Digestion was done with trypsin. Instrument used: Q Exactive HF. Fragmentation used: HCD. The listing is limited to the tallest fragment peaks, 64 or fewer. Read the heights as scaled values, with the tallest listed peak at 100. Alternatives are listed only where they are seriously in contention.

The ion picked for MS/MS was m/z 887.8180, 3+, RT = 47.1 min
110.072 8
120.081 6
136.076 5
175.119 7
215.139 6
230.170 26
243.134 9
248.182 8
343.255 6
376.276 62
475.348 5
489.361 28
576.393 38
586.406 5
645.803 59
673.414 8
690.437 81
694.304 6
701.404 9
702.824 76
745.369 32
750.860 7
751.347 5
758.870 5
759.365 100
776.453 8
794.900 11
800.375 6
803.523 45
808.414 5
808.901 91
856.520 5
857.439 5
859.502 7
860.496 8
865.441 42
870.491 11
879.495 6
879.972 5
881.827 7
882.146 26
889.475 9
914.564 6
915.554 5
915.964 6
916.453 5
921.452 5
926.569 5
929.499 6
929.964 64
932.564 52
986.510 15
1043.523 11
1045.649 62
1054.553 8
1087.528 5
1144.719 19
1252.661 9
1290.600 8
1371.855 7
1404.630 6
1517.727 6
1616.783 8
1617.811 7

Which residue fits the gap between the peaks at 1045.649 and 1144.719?
Measured gap 99.070 versus residue mass 99.068: a match to valine (V).

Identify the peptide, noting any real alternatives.
1. (+229.16)-GREENISC(+57.02)DNLVLEINSLK(+229.16) - 0.99

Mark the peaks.
internal LE-CO = 215.139 | tag ion = 230.170 | internal LE = 243.134 | y(1) = 376.276 | y(2) = 489.361 | y(3) = 576.393 | b(9)++ = 645.803 | y(4)-NH3 = 673.414 | y(4) = 690.437 | b(10)-NH3++ = 694.304 | b(10)++ = 702.824 | b(11)-NH3++ = 750.860 | b(11)++ = 759.365 | y(5) = 803.523 | b(12)++ = 808.901 | b(13)++ = 865.441 | precursor-NH3+++ = 882.146 | b(14)-NH3++ = 921.452 | b(14)++ = 929.964 | y(6) = 932.564 | b(15)++ = 986.510 | b(16)++ = 1043.523 | y(7) = 1045.649 | y(8) = 1144.719 | b(9) = 1290.600 | y(10) = 1371.855 | b(10) = 1404.630 | b(11) = 1517.727 | b(12) = 1616.783